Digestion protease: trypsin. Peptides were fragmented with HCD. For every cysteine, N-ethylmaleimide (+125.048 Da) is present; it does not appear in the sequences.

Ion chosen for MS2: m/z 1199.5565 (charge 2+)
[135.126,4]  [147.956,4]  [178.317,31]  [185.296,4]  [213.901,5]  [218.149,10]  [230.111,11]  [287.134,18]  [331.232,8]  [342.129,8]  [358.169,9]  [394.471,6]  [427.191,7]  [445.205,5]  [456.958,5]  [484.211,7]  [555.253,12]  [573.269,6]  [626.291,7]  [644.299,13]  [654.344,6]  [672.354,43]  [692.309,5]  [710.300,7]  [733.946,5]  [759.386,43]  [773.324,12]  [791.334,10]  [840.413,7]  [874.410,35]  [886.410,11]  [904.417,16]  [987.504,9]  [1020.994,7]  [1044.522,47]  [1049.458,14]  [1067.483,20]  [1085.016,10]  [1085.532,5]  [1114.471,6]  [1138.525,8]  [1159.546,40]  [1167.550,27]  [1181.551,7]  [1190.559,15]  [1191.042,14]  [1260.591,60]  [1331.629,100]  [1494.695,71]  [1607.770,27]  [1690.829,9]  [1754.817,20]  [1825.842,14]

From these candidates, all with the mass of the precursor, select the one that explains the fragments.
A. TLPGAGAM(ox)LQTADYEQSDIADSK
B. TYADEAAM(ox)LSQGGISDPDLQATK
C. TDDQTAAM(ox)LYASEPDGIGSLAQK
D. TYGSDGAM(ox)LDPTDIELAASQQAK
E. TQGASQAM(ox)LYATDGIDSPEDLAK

The answer is E, TQGASQAM(ox)LYATDGIDSPEDLAK. Count the b and y ions that match: 0 for A, 1 for B, 0 for C, 2 for D and 26 for E.

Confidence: 0.99
Assigned peaks: 218.149: y2 | 331.232: y3 | 672.354: y6 | 759.386: y7 | 874.410: y8 | 987.504: y9 | 1044.522: y10 | 1159.546: y11 | 1260.591: y12 | 1331.629: y13 | 1494.695: y14 | 1607.770: y15 | 1754.817: y16 | 1825.842: y17 | 1020.994: y19 2+ | 1085.016: y21 2+ | 230.111: b2 | 287.134: b3 | 358.169: b4 | 445.205: b5 | 573.269: b6 | 644.299: b7 | 791.334: b8 | 904.417: b9 | 1067.483: b10 | 1138.525: b11 | 654.344: y6-H2O | 427.191: b5-H2O | 555.253: b6-H2O | 626.291: b7-H2O | 773.324: b8-H2O | 886.410: b9-H2O | 1049.458: b10-H2O | 1167.550: precursor-CH4SO 2+ | 1190.559: precursor-H2O 2+ | 1191.042: precursor-NH3 2+ | 342.129: int. PED